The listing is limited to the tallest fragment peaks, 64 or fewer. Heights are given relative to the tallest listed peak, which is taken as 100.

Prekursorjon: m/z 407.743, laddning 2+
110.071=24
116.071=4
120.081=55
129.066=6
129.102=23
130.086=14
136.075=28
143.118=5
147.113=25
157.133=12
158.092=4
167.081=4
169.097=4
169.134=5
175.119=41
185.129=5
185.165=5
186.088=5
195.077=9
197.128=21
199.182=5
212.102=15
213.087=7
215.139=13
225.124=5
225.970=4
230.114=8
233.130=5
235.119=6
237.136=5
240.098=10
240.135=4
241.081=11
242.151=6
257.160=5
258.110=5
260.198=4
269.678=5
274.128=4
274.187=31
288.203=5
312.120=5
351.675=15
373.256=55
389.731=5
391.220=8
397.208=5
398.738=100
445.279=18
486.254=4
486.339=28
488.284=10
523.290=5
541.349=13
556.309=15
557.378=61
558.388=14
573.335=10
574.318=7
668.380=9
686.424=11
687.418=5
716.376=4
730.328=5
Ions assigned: 175.119 is y1 +R; 274.187 is y2 +V; 373.256 is y3 +V; 486.339 is y4 +L; 557.378 is y5 +A; 686.424 is y6 +E; 258.110 is b2 +QE; 158.092 is y1-NH3; 257.160 is y2-NH3; 240.098 is b2-H2O; 241.081 is b2-NH3; 312.120 is b3-NH3; 523.290 is b5-H2O; 230.114 is a2; 398.738 is precursor-H2O(2+); 157.133 is internal AL-CO; 185.129 is internal AL
Putative IDs:
#1 QEALVVR (prob. 0.99)
Share of listed intensity explained: 45% | Backbone bonds with an ion: 6 of 6 | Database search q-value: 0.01 | Precursor neutral mass: 813.471 Da | Residues the ladder does not order: none

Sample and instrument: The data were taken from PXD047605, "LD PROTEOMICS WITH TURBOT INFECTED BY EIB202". Sample species: Scophthalmus maximus. Sample conditions: material: liver lipid droplets; time: 48 hours post-injection; treatment: PBS injection (control). Protease used: trypsin. Run on Q Exactive HF, fragmented with HCD.